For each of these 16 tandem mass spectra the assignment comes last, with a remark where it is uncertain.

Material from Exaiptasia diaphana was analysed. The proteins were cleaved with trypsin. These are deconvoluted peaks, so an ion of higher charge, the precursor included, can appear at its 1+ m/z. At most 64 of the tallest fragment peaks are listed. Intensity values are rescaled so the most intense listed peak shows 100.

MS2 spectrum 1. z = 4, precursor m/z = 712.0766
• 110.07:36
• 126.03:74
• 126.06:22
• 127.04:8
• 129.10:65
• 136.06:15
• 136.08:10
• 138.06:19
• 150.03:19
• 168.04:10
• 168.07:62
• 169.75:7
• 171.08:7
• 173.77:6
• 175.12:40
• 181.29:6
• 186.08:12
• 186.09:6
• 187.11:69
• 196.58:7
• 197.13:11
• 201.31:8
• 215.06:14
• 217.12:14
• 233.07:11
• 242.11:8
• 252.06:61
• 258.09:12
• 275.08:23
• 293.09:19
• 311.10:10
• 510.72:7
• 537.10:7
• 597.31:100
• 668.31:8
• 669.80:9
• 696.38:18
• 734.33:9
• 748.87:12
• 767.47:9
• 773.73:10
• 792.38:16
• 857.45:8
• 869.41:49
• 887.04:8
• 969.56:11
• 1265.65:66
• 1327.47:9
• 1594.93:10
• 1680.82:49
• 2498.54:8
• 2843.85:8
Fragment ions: {"175.12": "y1 +R", "597.31": "y5", "696.38": "y6 +V", "1265.65": "y11", "748.87": "y14(2+) +GSS", "792.38": "y15(2+) +S", "1680.82": "y16 +P", "242.11": "int. PSG", "110.07": "imm H", "136.08": "imm Y"}
ID: YS[Phospho]STGSLTSSLPSGSSPPTHHVPTSHR at M+1
Reliability: doubtful, 30%
Runners-up: YSS[Phospho]TGSLTSSLPSGSSPPTHHVPTSHR at M+1, doubtful, 15%; YSSTGS[Phospho]LTSSLPSGSSPPTHHVPTSHR at M+1, doubtful, 10%; YSSTGSLTS[Phospho]SLPSGSSPPTHHVPTSHR at M+1, doubtful, 10%
The site of the modification is ambiguous.

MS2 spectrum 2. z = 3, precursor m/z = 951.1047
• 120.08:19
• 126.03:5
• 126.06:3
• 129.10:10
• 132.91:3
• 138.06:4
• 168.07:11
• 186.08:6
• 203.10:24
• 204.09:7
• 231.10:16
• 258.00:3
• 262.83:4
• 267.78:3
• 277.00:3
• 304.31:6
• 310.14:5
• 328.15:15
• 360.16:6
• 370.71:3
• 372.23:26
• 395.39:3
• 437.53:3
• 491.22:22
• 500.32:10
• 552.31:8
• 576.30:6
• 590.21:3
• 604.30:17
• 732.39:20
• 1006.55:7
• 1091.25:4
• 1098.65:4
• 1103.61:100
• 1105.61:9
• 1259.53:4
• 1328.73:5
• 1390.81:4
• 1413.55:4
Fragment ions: {"372.23": "y3 +PQK", "500.32": "y4 +K", "1006.55": "y8", "1103.61": "y9 +P", "552.31": "y9(2+)", "231.10": "b2 +TE", "129.10": "y1-H2O", "203.10": "a2", "310.14": "int. PTE-H2O", "328.15": "int. PTE", "491.22": "int. PTEY", "604.30": "int. PTEYL", "732.39": "int. PTEYLK", "120.08": "imm F"}
ID: TEEDNVS[Phospho]VSSEFETIPTEYLKPQK at M+1
Reliability: doubtful, 20%
Runners-up: TEEDNVSVS[Phospho]SEFETIPTEYLKPQK at M+1, doubtful, 15%; TEEDNVSVSS[Phospho]EFETIPTEYLKPQK at M+1, doubtful, 15%; TEEDNVSVSSEFET[Phospho]IPTEYLKPQK at M+1, doubtful, 5%
The site of the modification is ambiguous.

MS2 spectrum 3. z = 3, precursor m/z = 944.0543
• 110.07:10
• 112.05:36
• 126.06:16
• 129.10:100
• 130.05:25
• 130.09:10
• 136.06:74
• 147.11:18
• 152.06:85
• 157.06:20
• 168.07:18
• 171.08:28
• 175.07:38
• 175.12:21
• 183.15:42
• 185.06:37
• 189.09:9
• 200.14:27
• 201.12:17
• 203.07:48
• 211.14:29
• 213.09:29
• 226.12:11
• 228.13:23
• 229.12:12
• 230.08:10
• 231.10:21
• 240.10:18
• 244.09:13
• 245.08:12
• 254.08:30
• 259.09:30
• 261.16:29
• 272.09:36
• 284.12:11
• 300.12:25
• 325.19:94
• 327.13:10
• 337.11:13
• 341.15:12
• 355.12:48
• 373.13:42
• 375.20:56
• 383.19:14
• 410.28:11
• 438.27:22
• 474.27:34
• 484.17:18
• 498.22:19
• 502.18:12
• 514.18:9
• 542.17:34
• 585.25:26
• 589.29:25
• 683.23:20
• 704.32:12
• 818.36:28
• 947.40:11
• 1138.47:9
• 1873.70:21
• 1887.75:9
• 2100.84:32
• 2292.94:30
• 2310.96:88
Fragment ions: {"147.11": "y1 +K", "261.16": "y2 +N", "375.20": "y3 +N", "474.27": "y4 +V", "589.29": "y5 +D", "704.32": "y6 +D", "818.36": "y7 +N", "947.40": "y8 +E", "1873.70": "y17", "2100.84": "y19 +NI", "2310.96": "y21 +PL", "203.07": "b2 +DS", "129.10": "y1-H2O", "130.09": "y1-NH3", "2292.94": "y21-H2O", "185.06": "b2-H2O", "272.09": "b3-H2O", "373.13": "b4-H2O", "502.18": "b5-H2O", "175.07": "a2", "325.19": "int. PLN", "438.27": "int. PLNI"}
ID: DSSTEPLNITDGDSNSNNENDDVNNK, carrying a sodium ion in place of a proton (+21.982 Da) at an undetermined site
Reliability: tentative, 40%

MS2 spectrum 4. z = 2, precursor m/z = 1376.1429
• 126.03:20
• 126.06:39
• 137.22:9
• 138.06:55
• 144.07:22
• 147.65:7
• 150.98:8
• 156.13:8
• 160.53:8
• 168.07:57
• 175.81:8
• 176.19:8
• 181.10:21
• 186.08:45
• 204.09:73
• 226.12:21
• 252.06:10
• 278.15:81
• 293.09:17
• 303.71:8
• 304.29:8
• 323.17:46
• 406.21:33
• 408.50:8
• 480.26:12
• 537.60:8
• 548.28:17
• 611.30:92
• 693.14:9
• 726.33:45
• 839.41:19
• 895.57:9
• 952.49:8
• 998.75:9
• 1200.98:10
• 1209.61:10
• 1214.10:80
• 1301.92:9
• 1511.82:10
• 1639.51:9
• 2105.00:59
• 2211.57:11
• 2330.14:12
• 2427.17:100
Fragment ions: {"480.26": "y4", "611.30": "y5 +M", "726.33": "y6 +D", "839.41": "y7 +I", "952.49": "y8 +L", "1209.61": "y10 +QQ[Deamidated]", "2105.00": "y18", "2330.14": "y20 +PQ", "2427.17": "y21 +P", "1214.10": "y21(2+)", "406.21": "y3-NH3", "226.12": "b3-H3PO4", "323.17": "b4-H3PO4", "548.28": "b6-H3PO4"}
ID: AAT[Phospho]PPQPEVNENNVQQ[Deamidated]LIDMGFTR at M+1
Reliability: doubtful, 20%
Runners-up: AAT[Phospho]PPQPEVNENNVQ[Deamidated]QLIDMGFTR at M+1, doubtful, 20%; AAT[Phospho]PPQPEVN[Deamidated]ENNVQQLIDMGFTR at M+1, doubtful, 20%; AAT[Phospho]PPQPEVNENN[Deamidated]VQQLIDMGFTR at M+1, doubtful, 15%

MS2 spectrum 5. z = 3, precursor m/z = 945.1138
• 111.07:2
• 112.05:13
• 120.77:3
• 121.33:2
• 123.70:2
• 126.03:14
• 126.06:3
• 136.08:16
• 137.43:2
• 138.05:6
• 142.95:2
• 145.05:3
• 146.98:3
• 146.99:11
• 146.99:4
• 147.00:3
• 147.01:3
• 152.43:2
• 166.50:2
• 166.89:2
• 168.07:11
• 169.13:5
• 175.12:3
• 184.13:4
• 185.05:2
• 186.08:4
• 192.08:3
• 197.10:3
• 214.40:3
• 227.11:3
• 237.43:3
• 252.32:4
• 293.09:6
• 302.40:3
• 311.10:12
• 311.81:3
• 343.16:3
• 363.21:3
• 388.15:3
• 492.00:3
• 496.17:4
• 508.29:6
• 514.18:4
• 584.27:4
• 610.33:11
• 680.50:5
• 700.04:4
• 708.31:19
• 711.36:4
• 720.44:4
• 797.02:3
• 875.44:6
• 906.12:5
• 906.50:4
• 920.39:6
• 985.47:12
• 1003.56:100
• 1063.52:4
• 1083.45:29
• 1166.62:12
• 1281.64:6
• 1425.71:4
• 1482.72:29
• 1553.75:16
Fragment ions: {"175.12": "y1 +R", "508.29": "y4 +YVA", "720.44": "y6 +VL", "906.50": "y8 +GE", "1003.56": "y9 +P", "1166.62": "y10 +Y", "1281.64": "y11 +D", "1425.71": "y13 +GS", "1482.72": "y14 +G", "1553.75": "y15 +A", "875.44": "y17(2+) +PV", "708.31": "b7", "920.39": "b9 +PD", "1083.45": "b10 +Y", "610.33": "b7-H3PO4", "985.47": "b10-H3PO4", "136.08": "imm Y"}
ID: KAS[Phospho]NGGLPDYPVAGGSDYPGEVLYVAR at M+1
Reliability: confident, 99%
Theoretical neutral mass: 2831.3167 Da | Protein match: Uncharacterized protein (A0A913Y0X3) | Organism: Exaiptasia diaphana

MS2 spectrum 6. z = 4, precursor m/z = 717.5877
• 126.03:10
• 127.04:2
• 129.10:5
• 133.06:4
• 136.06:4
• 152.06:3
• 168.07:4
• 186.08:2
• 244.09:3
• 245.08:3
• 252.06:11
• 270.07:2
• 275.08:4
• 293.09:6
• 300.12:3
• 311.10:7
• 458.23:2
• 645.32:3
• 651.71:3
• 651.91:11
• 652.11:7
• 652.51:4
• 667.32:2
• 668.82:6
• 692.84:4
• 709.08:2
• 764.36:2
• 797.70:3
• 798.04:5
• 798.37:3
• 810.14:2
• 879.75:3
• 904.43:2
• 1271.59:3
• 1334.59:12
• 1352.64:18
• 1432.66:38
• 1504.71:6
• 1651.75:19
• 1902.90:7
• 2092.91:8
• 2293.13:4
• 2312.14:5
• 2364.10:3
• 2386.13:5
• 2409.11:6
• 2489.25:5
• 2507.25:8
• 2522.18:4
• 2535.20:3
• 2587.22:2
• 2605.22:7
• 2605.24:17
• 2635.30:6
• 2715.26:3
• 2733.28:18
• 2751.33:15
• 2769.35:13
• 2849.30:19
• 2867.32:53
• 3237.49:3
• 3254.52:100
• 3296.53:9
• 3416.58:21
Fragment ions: {"133.06": "y1 +N", "458.23": "y4 +PVE", "1651.75": "y14", "1352.64": "b11", "798.37": "b13(2+) +QD", "2409.11": "b20", "2605.24": "b22 +PV", "244.09": "y2-H2O", "245.08": "y2-NH3", "2507.25": "b22-H3PO4", "2587.22": "b22-H2O", "692.84": "precursor-H3PO4(4+)"}
ID: KS[Phospho]SVPIKEHEHQDTVHHTHTPVEN at M+1
Reliability: doubtful, 35%
Runners-up: KSS[Phospho]VPIKEHEHQDTVHHTHTPVEN at M+1, doubtful, 30%
The site of the modification is ambiguous.

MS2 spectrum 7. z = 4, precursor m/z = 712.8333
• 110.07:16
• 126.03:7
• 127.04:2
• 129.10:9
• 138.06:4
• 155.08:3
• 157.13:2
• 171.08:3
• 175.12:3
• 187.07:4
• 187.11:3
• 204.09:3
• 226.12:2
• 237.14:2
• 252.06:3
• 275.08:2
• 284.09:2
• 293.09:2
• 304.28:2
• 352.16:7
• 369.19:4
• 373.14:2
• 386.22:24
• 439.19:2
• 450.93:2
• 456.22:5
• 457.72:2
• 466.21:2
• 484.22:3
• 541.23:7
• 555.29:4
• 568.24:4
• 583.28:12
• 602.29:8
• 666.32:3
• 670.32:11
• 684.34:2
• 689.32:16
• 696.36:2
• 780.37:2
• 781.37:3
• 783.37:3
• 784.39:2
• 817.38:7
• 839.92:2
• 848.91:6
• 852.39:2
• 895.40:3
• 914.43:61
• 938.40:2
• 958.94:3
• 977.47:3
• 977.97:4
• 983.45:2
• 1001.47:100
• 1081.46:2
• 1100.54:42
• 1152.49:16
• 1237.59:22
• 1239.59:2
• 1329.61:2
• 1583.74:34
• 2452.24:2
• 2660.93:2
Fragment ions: {"175.12": "y1 +R", "386.22": "y3 +PN", "602.29": "y5 +SE", "689.32": "y6 +S", "817.38": "y7 +Q", "914.43": "y8 +P", "457.72": "y8(2+)", "1001.47": "y9 +S", "1100.54": "y10 +V", "1237.59": "y11 +H", "1583.74": "y15", "848.91": "y16(2+) +I", "977.47": "y19(2+) +GEA", "352.16": "b3 +VDH", "666.32": "b6 +KGE", "780.37": "b7 +N", "895.40": "b8 +N[Deamidated]", "1081.46": "b10 +GE", "541.23": "b10(2+)", "1152.49": "b11 +A", "369.19": "y3-NH3", "983.45": "y9-H2O", "783.37": "y15-H2O(2+)", "839.92": "y16-H2O(2+)", "439.19": "b8-H2O(2+)", "568.24": "b11-NH3(2+)", "958.94": "b19-H2O(2+)", "187.11": "a2", "187.07": "int. GE", "226.12": "int. PQ", "237.14": "int. HV", "373.14": "int. N[Deamidated]GEA", "110.07": "imm H"}
ID: VDHKGENN[Deamidated]GEAIGSTTHVSPQSSEPNR
Reliability: fairly confident, 95%
Theoretical neutral mass: 2847.3020 Da

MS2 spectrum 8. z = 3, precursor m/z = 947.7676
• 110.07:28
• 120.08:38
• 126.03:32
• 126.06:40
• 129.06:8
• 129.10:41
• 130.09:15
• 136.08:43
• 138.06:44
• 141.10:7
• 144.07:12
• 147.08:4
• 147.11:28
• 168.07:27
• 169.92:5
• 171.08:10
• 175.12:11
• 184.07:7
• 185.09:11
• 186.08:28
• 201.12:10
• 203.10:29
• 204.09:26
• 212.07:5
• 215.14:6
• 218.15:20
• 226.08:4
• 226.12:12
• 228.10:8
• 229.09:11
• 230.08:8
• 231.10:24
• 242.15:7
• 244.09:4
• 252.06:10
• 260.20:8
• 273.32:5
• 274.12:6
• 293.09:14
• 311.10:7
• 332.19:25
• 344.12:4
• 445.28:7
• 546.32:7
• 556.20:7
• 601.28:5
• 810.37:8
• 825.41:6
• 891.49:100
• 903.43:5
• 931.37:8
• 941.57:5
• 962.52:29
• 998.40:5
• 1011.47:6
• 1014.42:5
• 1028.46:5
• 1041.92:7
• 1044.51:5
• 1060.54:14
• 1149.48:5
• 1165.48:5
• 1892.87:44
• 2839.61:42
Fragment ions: {"147.11": "y1 +K", "218.15": "y2 +A", "332.19": "y3 +N", "445.28": "y4 +L", "546.32": "y5 +T", "891.49": "y8 +PTF", "962.52": "y9 +A", "903.43": "y17(2+)", "1892.87": "y18 +S", "231.10": "b2 +TE", "129.10": "y1-H2O", "130.09": "y1-NH3", "201.12": "y2-NH3", "1011.47": "y19-H2O(2+)", "556.20": "b5-NH3", "931.37": "b8-NH3", "203.10": "a2", "215.14": "int. TL", "226.08": "int. EN-H2O", "229.09": "int. NN", "230.08": "int. ND", "244.09": "int. EN", "344.12": "int. NND", "110.07": "imm H", "120.08": "imm F"}
ID: TENNNDLFSGSFENN[Deamidated]GHAPTFTLNAK at M+1
Reliability: leaning, 75%
Runners-up: TENNNDLFSGSFEN[Deamidated]NGHAPTFTLNAK at M+1, doubtful, 10%
Protein match: Carbonic anhydrase (A0A913Y184) | Organism: Exaiptasia diaphana

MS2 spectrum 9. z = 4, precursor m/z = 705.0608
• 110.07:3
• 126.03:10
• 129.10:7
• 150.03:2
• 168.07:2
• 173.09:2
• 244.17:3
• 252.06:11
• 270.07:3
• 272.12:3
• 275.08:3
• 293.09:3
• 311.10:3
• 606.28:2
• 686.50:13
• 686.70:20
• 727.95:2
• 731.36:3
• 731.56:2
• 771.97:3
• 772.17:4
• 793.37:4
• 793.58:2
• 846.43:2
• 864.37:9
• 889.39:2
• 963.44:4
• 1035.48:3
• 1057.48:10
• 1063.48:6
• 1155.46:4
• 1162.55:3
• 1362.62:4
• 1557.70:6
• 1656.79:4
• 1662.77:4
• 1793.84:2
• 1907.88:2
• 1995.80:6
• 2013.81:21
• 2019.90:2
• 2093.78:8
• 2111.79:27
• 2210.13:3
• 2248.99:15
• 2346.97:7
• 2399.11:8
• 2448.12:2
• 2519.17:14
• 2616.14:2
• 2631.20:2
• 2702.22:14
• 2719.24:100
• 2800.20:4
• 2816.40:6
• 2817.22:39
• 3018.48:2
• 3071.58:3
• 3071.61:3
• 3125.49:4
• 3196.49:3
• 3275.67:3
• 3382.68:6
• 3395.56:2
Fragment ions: {"1155.46": "y10", "2346.97": "y20", "272.12": "b3 +AEA", "1063.48": "b10", "1162.55": "b11 +V", "1662.77": "b15", "129.10": "y1-H2O", "889.39": "y8-H3PO4", "1057.48": "y10-H3PO4", "1557.70": "y14-H3PO4", "1793.84": "y16-H3PO4", "1907.88": "y17-H3PO4", "2248.99": "y20-H3PO4", "2448.12": "y22-H3PO4", "2519.17": "y23-H3PO4", "173.09": "a2", "1035.48": "a10", "2817.22": "precursor", "110.07": "imm H"}
ID: AEAAKPDENHVEENKPAEESQS[Phospho]AEK
Reliability: tentative, 50%
Runners-up: AEAAKPDENHVEENKPAEES[Phospho]QSAEK, tentative, 40%
The site of the modification is ambiguous.
Protein match: Failed axon connections protein (A0A913XQ18) | Organism: Exaiptasia diaphana

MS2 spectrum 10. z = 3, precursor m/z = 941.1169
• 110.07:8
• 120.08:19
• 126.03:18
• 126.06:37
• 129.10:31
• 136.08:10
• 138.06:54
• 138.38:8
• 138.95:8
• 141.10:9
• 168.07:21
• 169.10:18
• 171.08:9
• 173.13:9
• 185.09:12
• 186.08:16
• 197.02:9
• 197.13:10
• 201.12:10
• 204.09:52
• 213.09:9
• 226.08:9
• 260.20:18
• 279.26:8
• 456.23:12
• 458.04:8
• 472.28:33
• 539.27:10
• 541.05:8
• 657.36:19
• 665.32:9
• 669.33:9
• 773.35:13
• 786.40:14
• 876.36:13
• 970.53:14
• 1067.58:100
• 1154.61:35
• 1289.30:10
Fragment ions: {"260.20": "y2 +IK", "472.28": "y4 +PD", "657.36": "y6 +NA", "786.40": "y7 +E", "970.53": "y9 +AI", "1067.58": "y10 +P", "1154.61": "y11 +S", "773.35": "b8", "129.10": "y1-H2O", "171.08": "b2-H2O", "456.23": "int. PMGAV"}
ID: TSEPMGAVTPTGSVAS[Phospho]LSPAIENAPDIK at M+1
Reliability: doubtful, 30%
Runners-up: TSEPMGAVT[Phospho]PTGSVASLSPAIENAPDIK at M+1, doubtful, 25%; TSEPMGAVTPTGS[Phospho]VASLSPAIENAPDIK at M+1, doubtful, 20%; TSEPMGAVTPT[Phospho]GSVASLSPAIENAPDIK at M+1, doubtful, 5%
The site of the modification is ambiguous.
Protein match: Peptidase S54 rhomboid domain-containing protein (A0A913X5U6) | Organism: Exaiptasia diaphana

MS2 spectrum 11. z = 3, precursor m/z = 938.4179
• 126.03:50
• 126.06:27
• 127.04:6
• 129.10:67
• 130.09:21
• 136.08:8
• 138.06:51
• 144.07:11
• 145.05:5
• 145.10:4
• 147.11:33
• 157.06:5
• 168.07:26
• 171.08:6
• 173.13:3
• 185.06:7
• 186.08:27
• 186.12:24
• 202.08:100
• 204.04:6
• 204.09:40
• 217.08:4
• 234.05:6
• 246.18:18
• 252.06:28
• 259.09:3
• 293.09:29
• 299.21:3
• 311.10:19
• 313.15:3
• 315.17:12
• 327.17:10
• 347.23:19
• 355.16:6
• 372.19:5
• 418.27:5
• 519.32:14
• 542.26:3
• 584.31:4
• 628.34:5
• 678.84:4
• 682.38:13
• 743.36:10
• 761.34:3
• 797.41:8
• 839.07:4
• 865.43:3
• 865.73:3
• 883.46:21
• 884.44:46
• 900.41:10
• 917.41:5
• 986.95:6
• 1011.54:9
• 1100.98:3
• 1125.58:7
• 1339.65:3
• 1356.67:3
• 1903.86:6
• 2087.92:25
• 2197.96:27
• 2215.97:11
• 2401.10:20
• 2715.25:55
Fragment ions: {"147.11": "y1 +K", "246.18": "y2 +V", "347.23": "y3 +T", "418.27": "y4 +A", "519.32": "y5 +T", "682.38": "y6 +Y", "883.46": "y8 +SN", "1011.54": "y9 +K", "1356.67": "y12 +ETN[Deamidated]", "678.84": "y12(2+)", "1903.86": "y17", "202.08": "b2 +SN", "315.17": "b3 +L", "372.19": "b4 +G", "628.34": "b6 +KQ", "743.36": "b7 +D", "129.10": "y1-H2O", "130.09": "y1-NH3", "986.95": "y18-H3PO4(2+)", "2087.92": "y19-H3PO4", "2215.97": "y20-H3PO4", "2401.10": "y22-H3PO4", "185.06": "b2-NH3", "355.16": "b4-NH3", "299.21": "int. LGK", "136.08": "imm Y"}
ID: SNLGKQDS[Phospho]TTSEEETN[Deamidated]KSNYTATVK
Reliability: tentative, 45%
Runners-up: SNLGKQDS[Phospho]TTSEEETNKSN[Deamidated]YTATVK, tentative, 45%

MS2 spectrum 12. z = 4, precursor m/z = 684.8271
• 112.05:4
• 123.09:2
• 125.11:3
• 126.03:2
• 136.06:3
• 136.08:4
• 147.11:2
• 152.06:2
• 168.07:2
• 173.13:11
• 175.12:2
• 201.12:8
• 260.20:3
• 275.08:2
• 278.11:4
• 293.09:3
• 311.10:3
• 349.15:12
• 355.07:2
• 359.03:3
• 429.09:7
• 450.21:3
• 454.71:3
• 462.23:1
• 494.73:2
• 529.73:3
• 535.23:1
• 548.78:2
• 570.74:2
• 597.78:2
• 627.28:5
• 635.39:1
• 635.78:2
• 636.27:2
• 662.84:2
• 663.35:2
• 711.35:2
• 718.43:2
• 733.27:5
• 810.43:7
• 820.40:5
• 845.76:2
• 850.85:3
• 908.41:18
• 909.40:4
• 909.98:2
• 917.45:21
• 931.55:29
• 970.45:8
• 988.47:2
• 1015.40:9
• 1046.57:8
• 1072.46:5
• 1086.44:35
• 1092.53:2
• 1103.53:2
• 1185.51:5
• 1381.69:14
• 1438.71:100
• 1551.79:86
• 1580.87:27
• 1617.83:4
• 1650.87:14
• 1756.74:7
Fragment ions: {"175.12": "y1 +R", "718.43": "y6", "931.55": "y8 +GR", "1046.57": "y9 +N[Deamidated]", "662.84": "y11(2+) +YD", "1381.69": "y12 +G", "1438.71": "y13 +G", "1551.79": "y14 +I", "1650.87": "y15 +V", "733.27": "b7", "1015.40": "b10 +PAN", "1086.44": "b11 +A", "1185.51": "b12 +V", "711.35": "y13-NH3(2+)", "988.47": "b11-H3PO4", "494.73": "b11-H3PO4(2+)", "278.11": "int. GGY", "136.08": "imm Y"}
ID: ASS[Phospho]GNHVPANAVIGGYDN[Deamidated]GRPLYVAR
Reliability: tentative, 50%

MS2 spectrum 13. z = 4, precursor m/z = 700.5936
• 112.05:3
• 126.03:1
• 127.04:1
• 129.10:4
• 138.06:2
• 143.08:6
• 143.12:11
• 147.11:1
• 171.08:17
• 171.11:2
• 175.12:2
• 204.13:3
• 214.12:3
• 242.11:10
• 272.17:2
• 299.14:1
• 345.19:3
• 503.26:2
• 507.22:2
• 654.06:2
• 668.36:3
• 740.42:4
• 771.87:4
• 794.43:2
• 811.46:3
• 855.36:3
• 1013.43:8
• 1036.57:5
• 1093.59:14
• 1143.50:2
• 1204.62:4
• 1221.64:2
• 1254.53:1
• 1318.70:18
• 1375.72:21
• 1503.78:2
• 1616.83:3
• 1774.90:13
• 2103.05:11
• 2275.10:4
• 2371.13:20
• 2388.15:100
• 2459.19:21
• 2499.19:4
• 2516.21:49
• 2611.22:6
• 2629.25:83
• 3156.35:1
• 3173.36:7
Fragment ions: {"175.12": "y1 +R", "345.19": "y3 +P[Oxidation]G", "811.46": "y8", "1036.57": "y10 +PQ", "1093.59": "y11 +G", "1221.64": "y12 +Q", "1318.70": "y13 +P", "1375.72": "y14 +G", "1503.78": "y15 +Q", "1616.83": "y16 +P[Oxidation]", "1774.90": "y18 +TG", "2103.05": "y21 +RGD", "2275.10": "y23 +GD", "2388.15": "y24 +P[Oxidation]", "2459.19": "y25 +A", "2516.21": "y26 +G", "2629.25": "y27 +P[Oxidation]", "171.11": "b2 +GL", "794.43": "y8-NH3", "1204.62": "y12-NH3", "2371.13": "y24-NH3", "2499.19": "y26-NH3", "143.12": "a2", "143.08": "int. P[Oxidation]G-CO", "171.08": "int. P[Oxidation]G", "214.12": "int. P[Oxidation]Q-CO", "242.11": "int. P[Oxidation]Q", "299.14": "int. GP[Oxidation]Q"}
ID: GLP[Oxidation]GAP[Oxidation]GDRGDTGP[Oxidation]QGPQGPQGPVGRP[Oxidation]GR
Reliability: leaning, 70%

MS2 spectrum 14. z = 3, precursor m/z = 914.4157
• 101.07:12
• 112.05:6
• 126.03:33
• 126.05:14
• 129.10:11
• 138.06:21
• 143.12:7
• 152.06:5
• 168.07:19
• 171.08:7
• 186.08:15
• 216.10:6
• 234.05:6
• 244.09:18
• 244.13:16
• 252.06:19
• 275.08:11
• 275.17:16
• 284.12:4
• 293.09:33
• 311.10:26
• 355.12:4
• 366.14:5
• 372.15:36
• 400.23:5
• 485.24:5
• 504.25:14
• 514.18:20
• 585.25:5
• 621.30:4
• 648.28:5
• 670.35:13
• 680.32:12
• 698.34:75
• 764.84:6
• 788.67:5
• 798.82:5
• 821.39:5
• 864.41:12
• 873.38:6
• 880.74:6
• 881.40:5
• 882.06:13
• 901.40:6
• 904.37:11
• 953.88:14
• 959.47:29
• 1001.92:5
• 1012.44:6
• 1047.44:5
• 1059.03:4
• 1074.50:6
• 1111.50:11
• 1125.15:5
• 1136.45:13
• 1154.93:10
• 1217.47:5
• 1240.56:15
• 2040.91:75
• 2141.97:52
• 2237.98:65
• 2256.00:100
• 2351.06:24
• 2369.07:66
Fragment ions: {"275.17": "y2 +QK", "648.28": "y5 +EED", "959.47": "y8 +PTL", "1074.50": "y9 +D", "764.84": "y13(2+)", "821.39": "y14(2+) +L", "2040.91": "y18", "2141.97": "y19 +T", "2256.00": "y20 +N", "2369.07": "y21 +L", "244.09": "b2 +NE", "372.15": "b3 +Q", "485.24": "b4 +L", "1111.50": "b20(2+)", "2351.06": "b21 +E", "129.10": "y1-H2O", "1012.44": "y18-NH3(2+)", "2237.98": "y20-H2O", "1240.56": "y22-NH3(2+)", "355.12": "b3-NH3", "216.10": "a2", "101.07": "imm Q"}
ID: NEQLNTGNNNLETSHDPTLEEDQK at M+1
Reliability: confident, 99%
Theoretical neutral mass: 2739.2220 Da | Protein match: G-protein coupled receptors family 1 profile domain-containing protein (A0A913YI22) | Organism: Exaiptasia diaphana

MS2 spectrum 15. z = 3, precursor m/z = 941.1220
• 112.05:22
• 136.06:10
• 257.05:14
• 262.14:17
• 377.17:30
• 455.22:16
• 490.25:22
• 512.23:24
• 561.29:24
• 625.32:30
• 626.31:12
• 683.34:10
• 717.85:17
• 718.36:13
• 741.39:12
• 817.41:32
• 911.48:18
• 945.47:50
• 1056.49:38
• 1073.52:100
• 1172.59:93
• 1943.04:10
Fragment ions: {"262.14": "y2 +DK", "377.17": "y3 +D", "490.25": "y4 +L", "561.29": "y5 +A", "817.41": "y7 +QQ", "945.47": "y8 +Q", "1073.52": "y9 +Q", "1172.59": "y10 +V", "1056.49": "y9-NH3", "512.23": "b5-H3PO4", "625.32": "b6-H3PO4", "911.48": "b9-H3PO4"}
ID: AS[Phospho]Q[Deamidated]ELLSKAPEIDSVVQQQQALDDK
Reliability: fairly confident, 90%
Theoretical neutral mass: 2820.3430 Da | Protein match: Spectrin alpha chain (A0A913XIN2) | Organism: Exaiptasia diaphana

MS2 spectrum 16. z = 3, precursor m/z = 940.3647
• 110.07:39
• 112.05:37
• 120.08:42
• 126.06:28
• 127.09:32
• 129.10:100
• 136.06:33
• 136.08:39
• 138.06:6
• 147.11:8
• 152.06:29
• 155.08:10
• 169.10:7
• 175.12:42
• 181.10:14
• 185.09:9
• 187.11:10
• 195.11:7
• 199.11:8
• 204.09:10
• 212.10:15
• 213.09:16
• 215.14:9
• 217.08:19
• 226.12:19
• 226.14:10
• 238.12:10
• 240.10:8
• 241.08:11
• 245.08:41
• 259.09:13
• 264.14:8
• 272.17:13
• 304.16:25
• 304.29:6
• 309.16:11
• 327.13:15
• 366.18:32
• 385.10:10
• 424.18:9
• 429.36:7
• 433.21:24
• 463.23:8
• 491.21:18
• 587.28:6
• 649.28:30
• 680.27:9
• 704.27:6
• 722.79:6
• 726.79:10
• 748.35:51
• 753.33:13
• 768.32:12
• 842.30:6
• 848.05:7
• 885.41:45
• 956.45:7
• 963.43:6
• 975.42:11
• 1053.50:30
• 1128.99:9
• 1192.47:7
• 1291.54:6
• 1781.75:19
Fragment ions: {"175.12": "y1 +R", "304.16": "y2 +E", "433.21": "y3 +E", "649.28": "y5 +TD", "748.35": "y6 +V", "885.41": "y7 +H", "956.45": "y8 +A", "1053.50": "y9 +P", "155.08": "b2 +GP", "975.42": "y17-H3PO4(2+)", "366.18": "b4-H3PO4", "463.23": "b5-H3PO4", "127.09": "a2", "309.16": "int. PPN", "327.13": "int. PND", "424.18": "int. PPND", "110.07": "imm H", "120.08": "imm F"}
ID: GPQT[Phospho]PPNDFS[Phospho]SFEN[Deamidated]SPAHVTDEER
Reliability: tentative, 55%
Runners-up: GPQT[Phospho]PPN[Deamidated]DFS[Phospho]SFENSPAHVTDEER, doubtful, 20%; GPQT[Phospho]PPNDFSSFENS[Phospho]PAHVTDEER at M+1, doubtful, 10%
Protein match: RNA-binding protein 15B (A0A913XVY6) | Organism: Exaiptasia diaphana